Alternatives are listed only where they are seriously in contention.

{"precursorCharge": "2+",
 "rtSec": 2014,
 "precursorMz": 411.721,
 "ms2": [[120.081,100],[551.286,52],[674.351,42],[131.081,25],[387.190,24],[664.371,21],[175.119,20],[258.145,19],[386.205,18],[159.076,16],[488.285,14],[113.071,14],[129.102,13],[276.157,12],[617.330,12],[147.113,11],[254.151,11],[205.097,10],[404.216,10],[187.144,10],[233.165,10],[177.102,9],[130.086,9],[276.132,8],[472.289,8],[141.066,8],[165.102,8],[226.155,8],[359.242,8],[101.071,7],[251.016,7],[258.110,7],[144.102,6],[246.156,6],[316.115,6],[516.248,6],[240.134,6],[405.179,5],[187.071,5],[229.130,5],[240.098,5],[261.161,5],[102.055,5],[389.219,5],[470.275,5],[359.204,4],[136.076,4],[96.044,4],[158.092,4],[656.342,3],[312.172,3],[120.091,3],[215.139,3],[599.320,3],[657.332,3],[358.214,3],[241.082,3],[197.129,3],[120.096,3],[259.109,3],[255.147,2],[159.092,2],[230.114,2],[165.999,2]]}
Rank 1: GTLFQEK
Conf.: confident
Modifications: none
Theoretical neutral mass: 821.4283 Da
Share of listed intensity explained: 61%
Backbone bonds with an ion: 5 of 6
Precursor neutral mass: 821.427 Da
Stretches of unproven order: G1-T2
Labelled peaks: imm(Q) 101.071, imm(E) 102.055, imm(F) 120.081, y1-H2O 129.102, y1-NH3 130.086, a2 131.081, b2-H2O 141.066, y1 147.113, b2 159.076, internal TL-CO 187.144, internal TL-H2O 197.129, internal TL 215.139, internal QE-CO 230.114, internal LF-CO 233.165, internal QE-H2O 240.098, b3-H2O 254.151, internal QE 258.110, y2-H2O 258.145, internal LF 261.161, y2 276.157, y3-H2O 386.205, y3-NH3 387.190, internal LFQ 389.219, y3 404.216, internal FQE 405.179, y4 551.286, y5 664.371
Probable co-eluting peptide: FGEEIAR [z=2] - y1 175.119, b2 205.097, y2 246.156, y3 359.242, y4 488.285, y5 617.330, y6 674.351

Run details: The sample was sourced from Mus musculus. Recorded for this sample: material: CD4+ T cells. The peptides come from proteins digested with trypsin. The measurements were made on Orbitrap Fusion.